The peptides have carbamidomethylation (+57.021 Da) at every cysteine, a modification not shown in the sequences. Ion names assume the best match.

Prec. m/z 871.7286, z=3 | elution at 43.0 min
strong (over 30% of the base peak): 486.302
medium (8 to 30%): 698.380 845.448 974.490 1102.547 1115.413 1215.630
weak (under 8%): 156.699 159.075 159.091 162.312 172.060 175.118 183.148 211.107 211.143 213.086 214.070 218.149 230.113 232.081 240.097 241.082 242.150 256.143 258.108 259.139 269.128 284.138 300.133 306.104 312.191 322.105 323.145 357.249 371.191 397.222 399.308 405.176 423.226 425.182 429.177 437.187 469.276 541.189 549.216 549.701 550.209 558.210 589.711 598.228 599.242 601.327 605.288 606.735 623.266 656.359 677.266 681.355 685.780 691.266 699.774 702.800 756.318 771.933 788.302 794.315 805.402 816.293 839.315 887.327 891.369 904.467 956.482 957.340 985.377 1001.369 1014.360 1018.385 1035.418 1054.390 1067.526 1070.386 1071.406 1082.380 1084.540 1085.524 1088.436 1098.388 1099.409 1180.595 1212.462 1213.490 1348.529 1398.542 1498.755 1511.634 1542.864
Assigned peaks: 175.118 y1; 486.302 y4; 601.327 y5; 698.380 y6; 845.448 y7; 423.226 y7²⁺; 974.490 y8; 1102.547 y9; 1215.630 y10; 1498.755 y12; 159.075 b2; 322.105 b3; 816.293 b8; 887.327 b9; 1001.369 b10; 1115.413 b11; 558.210 b11²⁺; 1212.462 b12; 606.735 b12²⁺; 1398.542 b13; 699.774 b13²⁺; 1511.634 b14; 756.318 b14²⁺; 259.139 y2-NH3; 469.276 y4-NH3; 681.355 y6-NH3; 956.482 y8-H2O; 1084.540 y9-H2O; 1085.524 y9-NH3; 1098.388 b11-NH3; 549.701 b11-NH3²⁺; 598.228 b12-NH3²⁺; 691.266 b13-NH3²⁺; 183.148 int. PI-CO; 211.143 int. PI; 213.086 int. PD; 230.113 int. QE-CO; 240.097 int. QE-H2O; 242.150 int. LQ; 256.143 int. PW-CO; 258.108 int. QE; 284.138 int. PW; 312.191 int. PIT; 323.145 int. GQH; 371.191 int. LQE; 397.222 int. PWL; 405.176 int. QEF; 437.187 int. HANN; 159.091 Imm-W
Sequences that fit:
#1 TGM[Dioxidation]GDGQHANNPWLQEFPDPITR | 90%
Modifications: dioxidation on M3
Mass error: -2.8 ppm
Intensity explained: 77%
Backbone bonds with an ion: 15 of 22
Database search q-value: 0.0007
Organism: Flavobacterium johnsoniae

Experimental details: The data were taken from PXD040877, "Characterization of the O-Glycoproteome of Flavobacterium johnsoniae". The sample was prepared from Flavobacterium johnsoniae UW101. Sample details: strain: UW101; extract: SDS-PAGE gel bands, trypsin digest. Proteins were cut into peptides with trypsin. Which instrument? Orbitrap Fusion Lumos.